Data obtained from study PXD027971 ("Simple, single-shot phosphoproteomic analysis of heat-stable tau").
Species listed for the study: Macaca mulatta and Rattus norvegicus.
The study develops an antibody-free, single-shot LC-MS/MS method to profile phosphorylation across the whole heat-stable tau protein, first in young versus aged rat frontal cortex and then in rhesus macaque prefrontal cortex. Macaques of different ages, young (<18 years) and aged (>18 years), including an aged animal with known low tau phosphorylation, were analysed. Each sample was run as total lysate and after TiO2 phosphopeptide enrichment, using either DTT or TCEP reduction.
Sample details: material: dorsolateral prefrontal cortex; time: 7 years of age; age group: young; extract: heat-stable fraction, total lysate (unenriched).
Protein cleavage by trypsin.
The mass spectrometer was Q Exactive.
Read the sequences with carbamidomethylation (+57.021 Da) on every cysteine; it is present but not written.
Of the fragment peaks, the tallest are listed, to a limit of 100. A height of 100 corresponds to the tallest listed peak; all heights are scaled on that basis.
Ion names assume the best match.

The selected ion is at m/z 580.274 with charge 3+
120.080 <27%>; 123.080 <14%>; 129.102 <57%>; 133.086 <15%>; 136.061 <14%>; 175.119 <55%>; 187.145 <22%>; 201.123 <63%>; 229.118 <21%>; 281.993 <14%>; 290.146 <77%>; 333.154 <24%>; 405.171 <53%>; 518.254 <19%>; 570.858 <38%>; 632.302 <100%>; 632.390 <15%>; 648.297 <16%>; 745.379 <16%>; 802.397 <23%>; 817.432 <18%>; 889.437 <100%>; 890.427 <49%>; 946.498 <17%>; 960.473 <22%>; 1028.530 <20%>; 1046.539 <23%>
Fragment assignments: 175.119 is y1 +R, 290.146 is y2 +D, 405.171 is y3 +D, 518.254 is y4 +I, 632.302 is y5 +N, 745.379 is y6 +L, 802.397 is y7 +G, 889.437 is y8 +S, 960.473 is y9 +A, 201.123 is b2 +IS, 648.297 is b6, 229.118 is int(ID), 333.154 is int(FGQ), 120.080 is Imm-F
Interpretation: ISDFGQMASGLNIDDR
Estimated confidence: 0.99
Neutral mass: 1737.800 Da